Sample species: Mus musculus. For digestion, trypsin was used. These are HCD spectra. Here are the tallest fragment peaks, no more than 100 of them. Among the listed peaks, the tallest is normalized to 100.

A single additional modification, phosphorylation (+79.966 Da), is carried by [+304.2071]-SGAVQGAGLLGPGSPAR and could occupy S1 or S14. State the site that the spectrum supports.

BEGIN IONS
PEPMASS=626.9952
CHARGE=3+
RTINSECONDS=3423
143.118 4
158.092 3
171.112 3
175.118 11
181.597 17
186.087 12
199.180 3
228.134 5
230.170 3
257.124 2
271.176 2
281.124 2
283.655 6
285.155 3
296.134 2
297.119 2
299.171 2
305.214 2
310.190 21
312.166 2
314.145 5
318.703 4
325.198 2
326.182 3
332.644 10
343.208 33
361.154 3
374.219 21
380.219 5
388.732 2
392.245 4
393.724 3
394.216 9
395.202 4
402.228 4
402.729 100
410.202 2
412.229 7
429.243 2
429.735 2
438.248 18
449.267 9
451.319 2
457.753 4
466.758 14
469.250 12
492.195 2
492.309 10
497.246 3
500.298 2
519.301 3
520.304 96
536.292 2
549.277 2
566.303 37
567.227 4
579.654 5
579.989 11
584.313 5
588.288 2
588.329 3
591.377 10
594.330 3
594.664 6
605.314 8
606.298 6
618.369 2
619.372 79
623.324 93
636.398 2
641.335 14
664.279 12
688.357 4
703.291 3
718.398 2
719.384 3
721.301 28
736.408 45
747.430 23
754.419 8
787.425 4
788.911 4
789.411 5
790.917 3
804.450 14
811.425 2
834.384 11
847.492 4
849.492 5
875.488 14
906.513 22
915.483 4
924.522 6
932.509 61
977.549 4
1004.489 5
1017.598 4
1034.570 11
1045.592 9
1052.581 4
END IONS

Evidence: b3 at 520.304, b4 at 619.372 and b8 at 932.509. Fits S14. Does not fit S1. The site is S14, that is, [+304.2071]-SGAVQGAGLLGPGS[+79.9663]PAR.

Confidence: very strong, 99%
Peak identities: 520.304 = b3; 623.324 = y7-H3PO4; 619.372 = b4; 932.509 = b8; 736.408 = y8-H3PO4; 566.303 = y6-H3PO4; 343.208 = y3; 721.301 = y7; 747.430 = b5; 906.513 = y10-H3PO4; 875.488 = b7; 804.450 = b6; 664.279 = y6; 469.250 = y5-H3PO4; 186.087 = internal QG; 834.384 = y8; 175.118 = y1; 1034.570 = y12-H3PO4; 492.309 = a3; 332.644 = y6^2; 591.377 = a4; 449.267 = b2; 1045.592 = b9; 412.229 = y4-H3PO4; 283.655 = y6-H3PO4^2; 594.664 = p-H3PO4^3 isotope; 228.134 = internal VQ; 1004.489 = y10; 849.492 = y9-H3PO4; 314.145 = internal QGAG; 392.245 = b1; 567.227 = y5; 915.483 = b8-NH3; 143.118 = internal AV-CO; 1017.598 = a9; 787.425 = b6-NH3; 847.492 = a7; 977.549 = y11-H3PO4; 158.092 = y1-NH3; 361.154 = y7^2; 594.330 = p-H3PO4^3; 171.112 = internal AV; 326.182 = y3-NH3; 285.155 = internal VQG; 703.291 = y7-H2O; 492.195 = y4-H2O; 305.214 = whole tag; 325.198 = y3-H2O; 299.171 = internal AVQ; 257.124 = internal QGA; 312.166 = y7-H3PO4^2